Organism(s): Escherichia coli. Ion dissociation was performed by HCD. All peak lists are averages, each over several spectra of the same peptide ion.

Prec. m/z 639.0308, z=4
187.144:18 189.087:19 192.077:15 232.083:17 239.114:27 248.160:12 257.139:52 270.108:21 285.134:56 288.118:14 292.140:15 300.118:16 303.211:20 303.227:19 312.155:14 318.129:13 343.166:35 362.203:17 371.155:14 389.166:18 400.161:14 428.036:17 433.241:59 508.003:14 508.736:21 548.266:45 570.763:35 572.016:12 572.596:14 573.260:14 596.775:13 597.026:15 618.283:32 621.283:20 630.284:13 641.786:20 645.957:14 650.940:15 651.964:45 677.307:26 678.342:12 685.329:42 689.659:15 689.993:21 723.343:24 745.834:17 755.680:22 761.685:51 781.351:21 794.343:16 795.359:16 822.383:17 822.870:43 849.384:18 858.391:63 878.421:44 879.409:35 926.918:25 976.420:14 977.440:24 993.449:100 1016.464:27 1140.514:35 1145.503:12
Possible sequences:
1. ATDTLTH(+79.97)ATAHAHEHGHHDAGGTK | confident
Modifications: phosphorylation on H7
Chemical formula: C102H154N37O39P
From protein: Cytochrome bo(3) ubiquinol oxidase subunit 3 (cyoC, P0ABJ3)
Location: 2-25
Peaks accounted for: 248.160 -> y2 | 270.108 -> b3-H2O | 288.118 -> b3 | 300.118 -> int. TDT-H2O | 318.129 -> int. TDT | 343.166 -> y7^2 | 362.203 -> y4 | 371.155 -> b4-H2O | 389.166 -> b4 | 433.241 -> y5 | 508.736 -> y10^2 | 548.266 -> y6 | 573.260 -> y11^2 | 641.786 -> y12^2 | 650.940 -> y18^3 | 677.307 -> y13^2 | 685.329 -> y7 | 745.834 -> y14^2 | 781.351 -> y15^2 | 794.343 -> y22^3 | 822.383 -> y8 | 822.870 -> y16-H2O^2 | 858.391 -> y17-H2O^2 | 879.409 -> y9 | 1016.464 -> y10 | 1145.503 -> y11